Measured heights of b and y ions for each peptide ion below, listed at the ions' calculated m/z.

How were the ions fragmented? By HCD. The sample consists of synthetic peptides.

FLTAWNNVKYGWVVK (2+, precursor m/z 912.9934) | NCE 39
147.113 Th / 63 "y1"
246.181 Th / 62 "y2"
261.160 Th / 100 "b2"
345.250 Th / 18 "y3"
362.207 Th / 39 "b3"
433.245 Th / 10 "b4"
531.329 Th / 14 "y4"
588.350 Th / 31 "y5"
619.322 Th / 17 "b10++"
619.324 Th / 17 "b5"
751.414 Th / 40 "y6"
879.509 Th / 36 "y7"
946.478 Th / 4 "b8"
978.577 Th / 11 "y8"
1092.620 Th / 14 "y9"
1206.663 Th / 14 "y10"
1294.658 Th / 3 "b11"
1392.742 Th / 9 "y11"

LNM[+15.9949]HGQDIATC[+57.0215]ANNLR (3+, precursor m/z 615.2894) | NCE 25
175.119 Th / 10 "y1"
228.134 Th / 4 "b2"
288.203 Th / 7 "y2"
294.167 Th / 1 "y5++"
349.158 Th / 3 "b6++"
374.182 Th / 30 "y6++"
402.246 Th / 8 "y3"
406.671 Th / 46 "b7++"
424.706 Th / 49 "y7++"
460.224 Th / 13 "y8++"
463.213 Th / 33 "b8++"
498.732 Th / 26 "b9++"
512.229 Th / 3 "b4"
516.289 Th / 41 "y4"
516.766 Th / 2 "y9++"
549.256 Th / 18 "b10++"
587.326 Th / 75 "y5"
629.271 Th / 5 "b11++"
664.790 Th / 2 "b12++"
697.309 Th / 6 "b6"
721.811 Th / 2 "b13++"
747.357 Th / 82 "y6"
808.867 Th / 3 "y14++"
812.336 Th / 43 "b7"
835.375 Th / 2 "b15++"
848.404 Th / 100 "y7"
865.888 Th / 6 "y15++"
919.441 Th / 52 "y8"
925.420 Th / 24 "b8"
996.457 Th / 35 "b9"
1032.526 Th / 1 "y9"
1097.504 Th / 7 "b10"

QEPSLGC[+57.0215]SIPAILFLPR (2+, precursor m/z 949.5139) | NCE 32
175.119 Th / 4 "y1"
258.108 Th / 10 "b2"
272.172 Th / 16 "y2"
385.256 Th / 8 "y3"
532.324 Th / 7 "y4"
612.299 Th / 2 "b6"
645.408 Th / 16 "y5"
758.492 Th / 4 "y6"
820.963 Th / 26 "y15++"
829.529 Th / 2 "y7"
926.582 Th / 100 "y8"
972.445 Th / 2 "b9"
1039.666 Th / 9 "y9"
1126.698 Th / 21 "y10"
1286.729 Th / 14 "y11"
1343.750 Th / 48 "y12"
1456.834 Th / 7 "y13"
1543.866 Th / 8 "y14"
1640.919 Th / 20 "y15"

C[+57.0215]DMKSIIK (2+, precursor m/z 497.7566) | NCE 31
147.113 Th / 100 "y1"
260.197 Th / 34 "y2"
276.065 Th / 30 "b2"
407.105 Th / 15 "b3"
417.741 Th / 5 "y7++"
460.313 Th / 22 "y4"
535.200 Th / 5 "b4"
588.408 Th / 15 "y5"
622.232 Th / 14 "b5"
719.448 Th / 23 "y6"
735.316 Th / 37 "b6"
834.475 Th / 17 "y7"
848.400 Th / 17 "b7"

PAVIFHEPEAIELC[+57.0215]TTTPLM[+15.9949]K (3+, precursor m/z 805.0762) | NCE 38
147.113 Th / 17 "y1"
169.097 Th / 74 "b2"
268.166 Th / 51 "b3"
294.148 Th / 41 "y2"
333.192 Th / 5 "b6++"
381.250 Th / 15 "b4"
397.713 Th / 9 "b7++"
407.232 Th / 8 "y3"
446.240 Th / 8 "b8++"
504.285 Th / 100 "y4"
510.761 Th / 24 "b9++"
528.318 Th / 13 "b5"
546.280 Th / 42 "b10++"
605.333 Th / 19 "y5"
665.377 Th / 27 "b6"
667.343 Th / 10 "b12++"
697.357 Th / 11 "y12++"
706.380 Th / 16 "y6"
794.420 Th / 70 "b7"
807.428 Th / 16 "y7"
967.459 Th / 14 "y8"
1020.515 Th / 15 "b9"
1080.543 Th / 5 "y9"
1091.552 Th / 46 "b10"
1204.636 Th / 8 "b11"
1209.585 Th / 5 "y10"
1333.679 Th / 12 "b12"

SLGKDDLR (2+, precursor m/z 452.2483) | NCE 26
175.119 Th / 9 "y1"
201.123 Th / 21 "b2"
258.145 Th / 3 "b3"
288.203 Th / 100 "y2"
323.680 Th / 5 "y5++"
352.190 Th / 65 "y6++"
403.230 Th / 8 "y3"
408.732 Th / 19 "y7++"
501.267 Th / 5 "b5"
518.257 Th / 19 "y4"
616.294 Th / 61 "b6"
646.352 Th / 6 "y5"
703.373 Th / 83 "y6"

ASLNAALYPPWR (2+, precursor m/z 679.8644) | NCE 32
159.076 Th / 4 "b2"
175.119 Th / 5 "y1"
272.160 Th / 3 "b3"
361.198 Th / 1 "y2"
386.203 Th / 8 "b4"
457.241 Th / 10 "b5"
458.251 Th / 7 "y3"
528.278 Th / 4 "b6"
555.304 Th / 100 "y4"
641.362 Th / 3 "b7"
644.346 Th / 1 "y11++"
718.367 Th / 59 "y5"
804.425 Th / 2 "b8"
831.451 Th / 49 "y6"
901.478 Th / 1 "b9"
902.488 Th / 55 "y7"
973.525 Th / 25 "y8"
1087.568 Th / 20 "y9"
1184.610 Th / 1 "b11"
1200.652 Th / 2 "y10"

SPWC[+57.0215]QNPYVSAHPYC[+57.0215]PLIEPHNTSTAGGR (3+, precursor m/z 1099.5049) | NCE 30
185.092 Th / 15 "b2"
360.199 Th / 5 "y4"
371.171 Th / 21 "b3"
499.244 Th / 35 "y10++"
531.202 Th / 7 "b4"
649.326 Th / 6 "y7"
659.261 Th / 17 "b5"
714.312 Th / 5 "b12++"
725.376 Th / 15 "y14++"
763.369 Th / 15 "y8"
773.304 Th / 23 "b6"
935.449 Th / 30 "y17++"
997.481 Th / 100 "y10"
1003.979 Th / 15 "y18++"
1029.453 Th / 5 "b17++"
1039.497 Th / 5 "y19++"
1083.013 Th / 27 "y20++"
1126.524 Th / 43 "y11"
1132.488 Th / 6 "b9"
1239.608 Th / 17 "y12"
1262.605 Th / 63 "y23++"
1319.627 Th / 20 "y24++"
1375.118 Th / 8 "b23++"
1427.616 Th / 7 "b12"
1449.745 Th / 37 "y14"
1463.672 Th / 18 "y26++"
1556.711 Th / 7 "y27++"
1869.891 Th / 6 "y17"

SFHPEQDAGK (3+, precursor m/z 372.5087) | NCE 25
147.113 Th / 100 "y1"
195.603 Th / 1 "y4++"
204.134 Th / 29 "y2"
235.108 Th / 3 "b2"
259.632 Th / 1 "y5++"
275.171 Th / 52 "y3"
299.635 Th / 6 "b5++"
324.153 Th / 3 "y6++"
372.167 Th / 43 "b3"
372.680 Th / 23 "y7++"
390.198 Th / 48 "y4"
421.177 Th / 4 "b7++"
441.209 Th / 23 "y8++"
469.219 Th / 4 "b4"
514.743 Th / 18 "y9++"
518.257 Th / 9 "y5"
598.262 Th / 21 "b5"
647.299 Th / 6 "y6"
726.321 Th / 8 "b6"
744.352 Th / 59 "y7"
841.348 Th / 5 "b7"

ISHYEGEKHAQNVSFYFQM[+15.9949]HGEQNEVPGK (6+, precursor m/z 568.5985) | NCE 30
147.113 Th / 14 "y1"
151.097 Th / 7 "y3++"
201.123 Th / 5 "b2"
204.134 Th / 25 "y2"
301.187 Th / 100 "y3"
338.182 Th / 6 "b3"
400.255 Th / 19 "y4"
465.553 Th / 3 "b12+++"
498.576 Th / 6 "b13+++"
501.246 Th / 3 "b4"
527.587 Th / 8 "b14+++"
529.298 Th / 5 "y5"
541.257 Th / 4 "b9++"
547.765 Th / 3 "y10++"
576.609 Th / 4 "b15+++"
630.288 Th / 6 "b5"
640.805 Th / 3 "b11++"
643.341 Th / 6 "y6"
679.987 Th / 2 "b17+++"
697.826 Th / 8 "b12++"
747.360 Th / 11 "b13++"
758.846 Th / 3 "y13++"
790.876 Th / 11 "b14++"
864.408 Th / 15 "y22+++"
864.410 Th / 15 "b15++"
879.392 Th / 7 "b22+++"
922.078 Th / 4 "b23+++"
945.942 Th / 7 "b16++"
960.093 Th / 2 "b24+++"